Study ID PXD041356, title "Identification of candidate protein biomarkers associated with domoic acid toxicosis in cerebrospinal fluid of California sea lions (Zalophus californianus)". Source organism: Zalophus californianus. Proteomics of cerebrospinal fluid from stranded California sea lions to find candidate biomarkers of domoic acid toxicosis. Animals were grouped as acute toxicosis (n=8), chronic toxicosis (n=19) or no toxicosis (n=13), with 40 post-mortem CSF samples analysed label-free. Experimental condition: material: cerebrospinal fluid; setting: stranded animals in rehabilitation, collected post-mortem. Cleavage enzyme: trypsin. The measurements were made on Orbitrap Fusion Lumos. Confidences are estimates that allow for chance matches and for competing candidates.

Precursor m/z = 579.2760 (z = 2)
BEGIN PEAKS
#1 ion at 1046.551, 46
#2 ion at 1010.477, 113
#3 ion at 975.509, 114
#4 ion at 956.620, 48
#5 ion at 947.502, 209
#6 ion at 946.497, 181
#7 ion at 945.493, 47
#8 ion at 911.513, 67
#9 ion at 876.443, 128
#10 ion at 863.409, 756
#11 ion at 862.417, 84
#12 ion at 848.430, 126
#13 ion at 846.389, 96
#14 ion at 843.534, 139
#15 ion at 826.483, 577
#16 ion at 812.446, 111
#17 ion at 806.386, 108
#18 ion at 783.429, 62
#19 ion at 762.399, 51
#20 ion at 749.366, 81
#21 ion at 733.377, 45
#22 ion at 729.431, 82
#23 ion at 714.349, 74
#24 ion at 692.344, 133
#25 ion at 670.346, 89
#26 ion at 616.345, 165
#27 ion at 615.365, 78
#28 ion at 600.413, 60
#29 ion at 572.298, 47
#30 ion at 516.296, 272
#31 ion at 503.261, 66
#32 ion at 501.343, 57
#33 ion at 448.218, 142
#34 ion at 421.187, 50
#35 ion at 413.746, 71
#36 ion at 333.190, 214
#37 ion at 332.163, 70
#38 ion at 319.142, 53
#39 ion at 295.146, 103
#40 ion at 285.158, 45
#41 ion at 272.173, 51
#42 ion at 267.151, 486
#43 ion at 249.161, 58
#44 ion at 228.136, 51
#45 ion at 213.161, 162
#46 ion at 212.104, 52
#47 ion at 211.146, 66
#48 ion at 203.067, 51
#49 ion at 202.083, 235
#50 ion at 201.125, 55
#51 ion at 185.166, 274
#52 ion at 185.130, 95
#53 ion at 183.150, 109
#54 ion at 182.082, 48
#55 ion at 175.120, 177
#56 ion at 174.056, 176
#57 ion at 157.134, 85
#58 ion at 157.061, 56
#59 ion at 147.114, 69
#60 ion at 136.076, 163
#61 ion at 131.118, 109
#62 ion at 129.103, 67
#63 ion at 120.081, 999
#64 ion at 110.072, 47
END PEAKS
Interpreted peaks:
175.120	y(1)
333.190	y(3)
448.218	y(4)
692.344	y(6)
806.386	y(7)
863.409	y(8)
1010.477	y(9)
295.146	b(2)
846.389	y(8)-NH3
267.151	a(2)
285.158	internal GNL
319.142	internal FGN
120.081	immonium F
Proposed sequence: FFGNLMDASR
Probability: 99%
Elemental formula: C51H76N14O15S | Calculated mass: 1156.5335 Da | Precursor mass error: +3.4 ppm | Bonds covered: 7 of 9 | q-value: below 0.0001 | Taxon: Zalophus californianus | Stretches of unproven order: L5-M6, A8-S9